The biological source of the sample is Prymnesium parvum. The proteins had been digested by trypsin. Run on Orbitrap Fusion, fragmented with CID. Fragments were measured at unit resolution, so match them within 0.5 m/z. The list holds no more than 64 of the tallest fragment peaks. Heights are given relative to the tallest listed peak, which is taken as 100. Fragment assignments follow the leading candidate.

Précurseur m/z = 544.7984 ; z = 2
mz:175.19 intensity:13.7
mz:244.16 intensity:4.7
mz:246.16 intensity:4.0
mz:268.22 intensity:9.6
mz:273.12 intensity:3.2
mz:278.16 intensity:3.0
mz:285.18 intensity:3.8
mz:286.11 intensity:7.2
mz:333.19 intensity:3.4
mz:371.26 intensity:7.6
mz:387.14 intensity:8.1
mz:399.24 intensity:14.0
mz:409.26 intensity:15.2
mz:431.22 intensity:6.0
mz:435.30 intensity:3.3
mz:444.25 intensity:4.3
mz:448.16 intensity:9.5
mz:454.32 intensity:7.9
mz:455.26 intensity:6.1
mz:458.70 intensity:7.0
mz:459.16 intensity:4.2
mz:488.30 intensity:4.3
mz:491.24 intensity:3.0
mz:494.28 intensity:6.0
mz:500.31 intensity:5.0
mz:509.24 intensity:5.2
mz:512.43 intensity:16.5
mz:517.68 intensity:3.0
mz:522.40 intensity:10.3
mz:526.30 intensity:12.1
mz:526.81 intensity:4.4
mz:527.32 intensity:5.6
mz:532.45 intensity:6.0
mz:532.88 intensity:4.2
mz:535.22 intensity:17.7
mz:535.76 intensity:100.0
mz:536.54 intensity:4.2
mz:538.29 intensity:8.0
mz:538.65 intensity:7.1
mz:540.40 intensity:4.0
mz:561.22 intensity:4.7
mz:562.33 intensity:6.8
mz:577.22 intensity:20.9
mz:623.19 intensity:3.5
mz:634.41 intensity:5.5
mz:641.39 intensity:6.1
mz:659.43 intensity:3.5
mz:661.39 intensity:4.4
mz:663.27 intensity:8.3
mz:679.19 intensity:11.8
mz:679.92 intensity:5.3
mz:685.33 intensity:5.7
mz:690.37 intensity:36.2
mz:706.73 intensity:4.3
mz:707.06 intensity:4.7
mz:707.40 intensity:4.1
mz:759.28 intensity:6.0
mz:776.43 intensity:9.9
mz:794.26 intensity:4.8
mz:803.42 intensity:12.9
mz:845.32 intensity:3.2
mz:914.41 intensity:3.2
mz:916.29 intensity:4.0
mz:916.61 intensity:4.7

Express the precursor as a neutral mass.
Computed: 1087.582 Da. Method: (m/z − 1.00728) × 2.

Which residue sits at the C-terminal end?
Arginine (R)

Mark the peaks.
mz,ion
175.19,y1 +R
333.19,y3 +GT
448.16,y4 +D
577.22,y5 +E
690.37,y6 +L
803.42,y7 +I
286.11,b3 +ATL
399.24,b4 +I
512.43,b5 +L
641.39,b6 +E
914.41,b9 +DGT
431.22,y4-17
268.22,b3-18
494.28,b5-18
371.26,a4
535.76,parent-18(2+)

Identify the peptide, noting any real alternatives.
ATLILEDGTR
Posterior probability: 0.99

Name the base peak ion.
At m/z 535.76 the ion is parent-18(2+), which denotes the whole peptide after loss of water.

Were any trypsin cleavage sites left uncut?
No, none.